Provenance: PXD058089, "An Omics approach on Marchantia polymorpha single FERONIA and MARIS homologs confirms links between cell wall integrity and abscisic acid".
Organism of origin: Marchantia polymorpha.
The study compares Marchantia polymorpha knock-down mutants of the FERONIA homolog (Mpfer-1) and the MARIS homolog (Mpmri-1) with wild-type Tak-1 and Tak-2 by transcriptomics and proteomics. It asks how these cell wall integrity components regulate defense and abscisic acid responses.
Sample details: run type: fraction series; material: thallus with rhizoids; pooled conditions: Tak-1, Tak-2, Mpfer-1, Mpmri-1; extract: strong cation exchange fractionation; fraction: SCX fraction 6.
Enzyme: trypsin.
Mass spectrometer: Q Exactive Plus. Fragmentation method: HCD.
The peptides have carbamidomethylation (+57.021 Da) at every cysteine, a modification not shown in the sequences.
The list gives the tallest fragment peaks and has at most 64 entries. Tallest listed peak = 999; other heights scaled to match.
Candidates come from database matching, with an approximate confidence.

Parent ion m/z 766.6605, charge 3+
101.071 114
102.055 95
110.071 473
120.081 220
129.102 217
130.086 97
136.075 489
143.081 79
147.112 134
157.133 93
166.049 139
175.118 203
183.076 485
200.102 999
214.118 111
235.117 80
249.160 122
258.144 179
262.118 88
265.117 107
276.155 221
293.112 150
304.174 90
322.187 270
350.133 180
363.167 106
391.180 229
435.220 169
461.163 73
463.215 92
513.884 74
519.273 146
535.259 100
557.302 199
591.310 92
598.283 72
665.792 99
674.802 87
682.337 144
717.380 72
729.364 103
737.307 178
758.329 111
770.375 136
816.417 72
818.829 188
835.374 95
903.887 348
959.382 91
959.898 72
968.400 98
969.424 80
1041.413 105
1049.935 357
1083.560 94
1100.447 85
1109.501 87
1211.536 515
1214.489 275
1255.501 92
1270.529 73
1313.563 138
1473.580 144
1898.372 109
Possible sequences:
1) AQYEGLYCVNCEEYKDEK	99%
Molecular formula: C98H144N24O36S2 | Mass error: -0.9 ppm | Bonds covered: 13 of 17 | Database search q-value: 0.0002 | Species: Marchantia polymorpha | Order not fixed by the main ion series: A1-Q2, G5-L6, C11-E13
Assigned peaks: 101.071 [imm Q], 102.055 [imm E], 129.102 [y1-H2O], 130.086 [y1-NH3], 136.075 [imm Y], 147.112 [y1], 183.076 [b2-NH3], 200.102 [b2], 214.118 [internal VN], 258.144 [y2-H2O], 265.117 [internal YE-CO], 276.155 [y2], 293.112 [internal YE], 350.133 [internal YEG], 363.167 [b3], 391.180 [y3], 463.215 [internal YEGL], 519.273 [y4], 682.337 [y5], 737.307 [y11++], 818.829 [y12++], 903.887 [y14++], 959.898 [y15-NH3++], 968.400 [y15++], 1041.413 [y16-NH3++], 1049.935 [y16++], 1100.447 [y8], 1214.489 [y9], 1313.563 [y10], 1473.580 [y11]